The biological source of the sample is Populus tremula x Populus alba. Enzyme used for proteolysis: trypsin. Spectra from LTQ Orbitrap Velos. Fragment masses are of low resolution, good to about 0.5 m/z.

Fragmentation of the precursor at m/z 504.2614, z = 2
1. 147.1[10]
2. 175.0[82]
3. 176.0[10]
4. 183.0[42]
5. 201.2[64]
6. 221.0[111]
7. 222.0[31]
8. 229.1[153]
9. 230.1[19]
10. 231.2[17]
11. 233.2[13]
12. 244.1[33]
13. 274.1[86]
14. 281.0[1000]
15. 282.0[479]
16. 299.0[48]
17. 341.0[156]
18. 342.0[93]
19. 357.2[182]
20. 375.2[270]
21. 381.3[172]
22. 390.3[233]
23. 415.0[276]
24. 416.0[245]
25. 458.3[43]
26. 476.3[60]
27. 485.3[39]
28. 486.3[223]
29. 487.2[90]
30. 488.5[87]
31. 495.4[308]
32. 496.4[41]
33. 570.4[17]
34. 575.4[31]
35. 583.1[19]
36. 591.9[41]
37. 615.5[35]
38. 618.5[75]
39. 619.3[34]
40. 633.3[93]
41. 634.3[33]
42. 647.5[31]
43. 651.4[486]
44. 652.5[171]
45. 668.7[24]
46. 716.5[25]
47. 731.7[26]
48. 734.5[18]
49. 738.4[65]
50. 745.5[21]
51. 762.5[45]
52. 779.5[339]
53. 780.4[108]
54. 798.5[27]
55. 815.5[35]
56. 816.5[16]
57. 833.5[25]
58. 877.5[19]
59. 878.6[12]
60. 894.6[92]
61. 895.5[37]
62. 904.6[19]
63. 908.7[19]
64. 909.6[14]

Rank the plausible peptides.
1) LDQFETVR [high, 99%]

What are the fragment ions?
175.0 (y1), 201.2 (a2), 229.1 (b2), 274.1 (y2), 357.2 (b3), 375.2 (y3), 381.3 (y6-H2O++), 390.3 (y6++), 476.3 (a4), 486.3 (y4-H2O or b4-H2O), 495.4 (parent-H2O++), 633.3 (b5), 651.4 (y5), 652.5 (y5 isotope), 716.5 (b6-H2O), 779.5 (y6), 780.4 (y6 isotope), 815.5 (b7-H2O), 833.5 (b7), 894.6 (y7), 895.5 (y7 isotope)

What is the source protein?
Flavonoid 3'-monooxygenase-like (POPTR_003G066800, A9PIE5, Populus trichocarpa), residues 140 to 147 (shared; other genes: 5).

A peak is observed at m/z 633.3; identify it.
The ion b5 accounts for m/z 633.3: the first 5 residues (LDQFE), charge 1+.

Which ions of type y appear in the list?
y1, y2, y3, y5, y6 and y7.

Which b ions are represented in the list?
b2, b3, b5 and b7.